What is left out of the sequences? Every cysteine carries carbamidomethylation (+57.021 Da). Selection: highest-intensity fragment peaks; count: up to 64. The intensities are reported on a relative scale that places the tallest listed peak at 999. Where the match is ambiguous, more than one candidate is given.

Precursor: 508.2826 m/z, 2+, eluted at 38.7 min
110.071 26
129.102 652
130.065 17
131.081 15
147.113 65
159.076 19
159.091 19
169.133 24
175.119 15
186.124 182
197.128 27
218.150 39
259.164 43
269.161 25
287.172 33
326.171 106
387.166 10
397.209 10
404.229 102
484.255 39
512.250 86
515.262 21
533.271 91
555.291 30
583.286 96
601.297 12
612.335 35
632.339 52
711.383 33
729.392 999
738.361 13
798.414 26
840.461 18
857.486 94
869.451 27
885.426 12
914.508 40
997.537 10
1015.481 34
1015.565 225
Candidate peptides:
* TGKPVEWAK, 0.99
Error: +0.8 ppm; Explained intensity: 86%; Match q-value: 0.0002
Labelled peaks:
110.071 26 ?
129.102 652 y1-H2O
130.065 17 ?
131.081 15 a2
147.113 65 y1
159.076 19 b2
159.091 19 immonium W
169.133 24 int(PV-CO)
175.119 15 ?
186.124 182 int(GK)
197.128 27 int(PV)
218.150 39 y2
259.164 43 ?
269.161 25 b3-H2O
287.172 33 b3
326.171 106 int(PVE)
387.166 10 int(EWA)
397.209 10 ?
404.229 102 y3
484.255 39 ?
512.250 86 int(PVEW)
515.262 21 y4-H2O
533.271 91 y4
555.291 30 ?
583.286 96 int(PVEWA)
601.297 12 ?
612.335 35 b6
632.339 52 y5
711.383 33 y6-H2O
729.392 999 y6
738.361 13 ?
798.414 26 b7
840.461 18 y7-NH3
857.486 94 y7
869.451 27 b8
885.426 12 ?
914.508 40 y8
997.537 10 ?
1015.481 34 ?
1015.565 225 ?

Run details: The peptides come from proteins digested with trypsin. Measured on Orbitrap Exploris 480.